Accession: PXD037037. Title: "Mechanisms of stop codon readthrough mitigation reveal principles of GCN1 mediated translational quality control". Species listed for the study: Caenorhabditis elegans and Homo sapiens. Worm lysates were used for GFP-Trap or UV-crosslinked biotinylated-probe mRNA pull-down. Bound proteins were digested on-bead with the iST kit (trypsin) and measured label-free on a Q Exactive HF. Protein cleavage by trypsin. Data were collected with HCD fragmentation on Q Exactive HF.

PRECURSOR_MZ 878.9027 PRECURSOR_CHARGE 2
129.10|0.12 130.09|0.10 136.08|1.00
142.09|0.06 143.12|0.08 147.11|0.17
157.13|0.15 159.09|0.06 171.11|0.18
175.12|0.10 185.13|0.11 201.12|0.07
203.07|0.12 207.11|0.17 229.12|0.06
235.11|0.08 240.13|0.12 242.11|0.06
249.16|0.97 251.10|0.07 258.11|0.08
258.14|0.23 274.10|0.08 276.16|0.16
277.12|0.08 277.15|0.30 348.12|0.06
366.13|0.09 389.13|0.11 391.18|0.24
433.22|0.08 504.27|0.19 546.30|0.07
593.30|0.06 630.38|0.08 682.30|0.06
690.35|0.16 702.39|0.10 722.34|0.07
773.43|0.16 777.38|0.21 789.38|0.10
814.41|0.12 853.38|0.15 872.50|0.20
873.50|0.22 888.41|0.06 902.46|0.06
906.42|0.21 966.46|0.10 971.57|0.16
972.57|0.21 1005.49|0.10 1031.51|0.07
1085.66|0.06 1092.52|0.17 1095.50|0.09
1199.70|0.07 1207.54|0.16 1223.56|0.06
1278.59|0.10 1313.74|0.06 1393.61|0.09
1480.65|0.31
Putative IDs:
  LYSDADSVESWIDEK [high, 99%]
Elemental formula: C77H113N17O30
Calculated monoisotopic mass: 1755.7839 Da
Matched intensity: 60%
Protein match: Spectrin beta chain (unc-70, E0AHA7)
Taxon: Caenorhabditis elegans
Observed mass: 1755.791 Da
Peaks accounted for:
136.08  Y immonium
249.16  a2
1480.65  y13
277.15  b2
391.18  y3
258.14  y2-H2O
777.38  y6
906.42  y7
504.27  y4
1092.52  y9
147.11  y1
276.16  y2
1207.54  y10
690.35  y5
129.10  y1-H2O
203.07  internal SD
389.13  internal SDAD
1005.49  y8
1278.59  y11
130.09  y1-NH3
366.13  internal YSD
1393.61  y12
251.10  internal YS
201.12  internal VE-CO
229.12  internal VE
888.41  y7-H2O
159.09  W immonium
348.12  internal YSD-H2O
Further peaks fit a co-eluting peptide: AIEENNLVVAGVLSGNR, charge 2, m/z 877.98; its peaks: y1 175.12, b2 185.13, y4 433.22, y5 546.30, y7 702.39, y8 773.43, y9 872.50, y10 971.57